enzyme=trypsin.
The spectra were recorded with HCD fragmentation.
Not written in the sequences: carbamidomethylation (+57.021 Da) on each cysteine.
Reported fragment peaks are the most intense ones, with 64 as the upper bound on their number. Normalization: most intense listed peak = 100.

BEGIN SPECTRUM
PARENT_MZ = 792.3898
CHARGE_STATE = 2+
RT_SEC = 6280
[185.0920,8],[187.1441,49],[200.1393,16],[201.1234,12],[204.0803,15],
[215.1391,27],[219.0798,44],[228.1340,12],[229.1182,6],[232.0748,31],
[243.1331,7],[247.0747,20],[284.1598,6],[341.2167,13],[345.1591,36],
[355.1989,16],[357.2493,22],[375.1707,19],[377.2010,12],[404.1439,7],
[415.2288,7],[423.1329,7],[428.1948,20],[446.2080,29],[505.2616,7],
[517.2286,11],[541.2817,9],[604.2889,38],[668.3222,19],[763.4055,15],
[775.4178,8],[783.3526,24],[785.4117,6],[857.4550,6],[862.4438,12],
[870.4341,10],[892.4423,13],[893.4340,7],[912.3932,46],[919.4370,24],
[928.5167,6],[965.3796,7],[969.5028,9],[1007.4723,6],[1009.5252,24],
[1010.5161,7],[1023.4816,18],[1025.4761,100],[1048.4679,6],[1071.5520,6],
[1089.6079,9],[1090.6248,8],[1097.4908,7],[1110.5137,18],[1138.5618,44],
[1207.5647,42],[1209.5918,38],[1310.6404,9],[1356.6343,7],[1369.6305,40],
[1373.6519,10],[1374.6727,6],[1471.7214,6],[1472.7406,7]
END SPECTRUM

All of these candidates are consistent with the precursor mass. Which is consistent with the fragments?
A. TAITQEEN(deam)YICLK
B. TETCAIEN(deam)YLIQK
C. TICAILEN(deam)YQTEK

C
Matches (b and y ions) = 0 for A, 0 for B and 13 for C.

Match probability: 99%
Annotation:
187.1441 a2
204.0803 internal CA-28
215.1391 b2
232.0748 internal CA
243.1331 internal LE
345.1591 internal ICA
375.1707 b3
377.2010 y3
428.1948 b4-18
446.2080 b4
505.2616 y4
541.2817 b5-18
668.3222 y5
783.3526 y6
912.3932 y7
1007.4723 y8-18
1025.4761 y8
1138.5618 y9
1207.5647 b10
1209.5918 y10
1369.6305 y11